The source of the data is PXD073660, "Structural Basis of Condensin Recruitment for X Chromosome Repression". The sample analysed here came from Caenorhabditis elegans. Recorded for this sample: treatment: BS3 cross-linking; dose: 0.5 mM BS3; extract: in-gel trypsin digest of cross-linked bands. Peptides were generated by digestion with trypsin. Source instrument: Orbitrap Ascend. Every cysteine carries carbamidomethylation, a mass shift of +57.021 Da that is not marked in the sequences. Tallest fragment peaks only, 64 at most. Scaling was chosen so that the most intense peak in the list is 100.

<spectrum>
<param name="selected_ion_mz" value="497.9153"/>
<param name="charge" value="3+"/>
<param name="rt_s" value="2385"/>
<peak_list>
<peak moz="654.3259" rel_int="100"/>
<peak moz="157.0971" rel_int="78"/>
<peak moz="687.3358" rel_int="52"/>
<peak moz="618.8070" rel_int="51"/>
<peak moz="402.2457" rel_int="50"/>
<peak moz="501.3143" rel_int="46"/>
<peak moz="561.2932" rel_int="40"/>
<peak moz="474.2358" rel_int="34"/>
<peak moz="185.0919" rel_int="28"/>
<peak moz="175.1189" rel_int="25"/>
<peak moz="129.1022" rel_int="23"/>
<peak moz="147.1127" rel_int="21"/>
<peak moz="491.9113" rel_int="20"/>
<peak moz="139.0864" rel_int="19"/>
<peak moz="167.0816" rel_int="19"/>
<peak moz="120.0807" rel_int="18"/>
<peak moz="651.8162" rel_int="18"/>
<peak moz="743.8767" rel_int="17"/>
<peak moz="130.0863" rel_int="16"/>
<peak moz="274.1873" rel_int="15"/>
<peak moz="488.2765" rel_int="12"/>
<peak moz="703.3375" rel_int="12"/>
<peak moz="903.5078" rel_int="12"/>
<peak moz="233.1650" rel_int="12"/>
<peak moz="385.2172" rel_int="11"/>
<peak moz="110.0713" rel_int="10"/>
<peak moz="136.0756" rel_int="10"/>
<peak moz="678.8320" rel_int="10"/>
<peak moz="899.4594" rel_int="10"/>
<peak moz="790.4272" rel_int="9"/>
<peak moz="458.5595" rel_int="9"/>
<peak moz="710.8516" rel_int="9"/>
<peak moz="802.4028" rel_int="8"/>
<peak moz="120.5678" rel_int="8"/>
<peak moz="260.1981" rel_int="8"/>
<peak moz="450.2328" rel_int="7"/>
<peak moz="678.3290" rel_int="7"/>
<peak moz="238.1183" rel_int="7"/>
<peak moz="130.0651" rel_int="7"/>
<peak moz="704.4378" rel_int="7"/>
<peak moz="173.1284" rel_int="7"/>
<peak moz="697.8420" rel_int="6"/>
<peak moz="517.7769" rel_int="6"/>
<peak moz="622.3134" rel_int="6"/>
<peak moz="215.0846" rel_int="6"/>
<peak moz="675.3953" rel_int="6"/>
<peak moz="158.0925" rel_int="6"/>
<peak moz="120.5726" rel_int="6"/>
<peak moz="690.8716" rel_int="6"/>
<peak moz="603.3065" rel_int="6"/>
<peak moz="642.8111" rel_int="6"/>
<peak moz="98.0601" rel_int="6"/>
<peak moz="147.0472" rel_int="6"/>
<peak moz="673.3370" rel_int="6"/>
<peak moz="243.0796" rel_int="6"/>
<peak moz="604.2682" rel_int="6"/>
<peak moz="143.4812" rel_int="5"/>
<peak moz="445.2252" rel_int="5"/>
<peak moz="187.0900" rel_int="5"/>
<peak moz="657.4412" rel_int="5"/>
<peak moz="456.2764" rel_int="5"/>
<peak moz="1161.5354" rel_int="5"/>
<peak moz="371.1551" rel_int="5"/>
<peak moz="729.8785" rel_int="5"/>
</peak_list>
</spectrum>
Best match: [Delta:H(2)C(2)]-ASADSMIDRVCIK
Match confidence: more likely than not
Precursor neutral mass: 1490.724 Da
Explained peaks: b1 at 98.0601 | y1-H2O at 129.1022 | y1-NH3 at 130.0863 | y1 at 147.1127 | a2 at 157.0971 | b2-H2O at 167.0816 | b2 at 185.0919 | b3-H2O at 238.1183 | y2 at 260.1981 | b4 at 371.1551 | internal IDR at 385.2172 | p-H2O^3+ at 491.9113 | y8^2+ at 517.7769 | y9^2+ at 561.2932 | y10^2+ at 618.8070 | y11^2+ at 654.3259 | y5 at 675.3953 | y12^2+ at 697.8420 | y6 at 790.4272 | y7 at 903.5078